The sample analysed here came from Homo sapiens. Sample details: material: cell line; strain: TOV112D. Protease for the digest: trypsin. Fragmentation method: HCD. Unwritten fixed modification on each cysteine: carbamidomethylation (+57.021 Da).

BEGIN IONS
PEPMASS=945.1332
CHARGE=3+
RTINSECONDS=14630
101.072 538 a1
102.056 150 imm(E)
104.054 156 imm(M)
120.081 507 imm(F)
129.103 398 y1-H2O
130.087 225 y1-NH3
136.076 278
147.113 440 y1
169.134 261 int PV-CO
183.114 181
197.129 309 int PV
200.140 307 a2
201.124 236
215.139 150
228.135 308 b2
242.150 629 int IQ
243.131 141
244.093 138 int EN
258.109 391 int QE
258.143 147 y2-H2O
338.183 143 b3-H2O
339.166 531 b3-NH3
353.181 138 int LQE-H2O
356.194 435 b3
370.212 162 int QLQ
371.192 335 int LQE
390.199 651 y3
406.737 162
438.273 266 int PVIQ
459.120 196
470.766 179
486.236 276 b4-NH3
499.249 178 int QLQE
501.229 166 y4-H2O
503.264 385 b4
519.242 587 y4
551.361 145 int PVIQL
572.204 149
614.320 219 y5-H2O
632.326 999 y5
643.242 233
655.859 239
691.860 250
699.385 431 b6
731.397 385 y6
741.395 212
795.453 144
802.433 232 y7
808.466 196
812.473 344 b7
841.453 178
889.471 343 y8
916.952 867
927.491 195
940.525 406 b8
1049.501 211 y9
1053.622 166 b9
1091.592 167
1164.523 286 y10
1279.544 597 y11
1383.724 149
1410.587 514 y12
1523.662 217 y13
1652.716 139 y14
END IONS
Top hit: QVQFPVIQLQELMDDCSAVLENEK
Reliability: 99%
PTMs: only the fixed ones
Molecular formula: C122H197N31O42S2
Theoretical neutral mass: 2832.3674 Da
Precursor mass error: +3.7 ppm
Backbone bonds with an ion: 20 of 23
Protein: Glutamyl-tRNA(Gln) amidotransferase subunit A, mitochondrial (QRSL1, Q9H0R6)
Residues: 497-520
Precursor neutral mass: 2832.378 Da
Residues whose order the peaks leave open: Q1-V2, P5-V6, N22-E23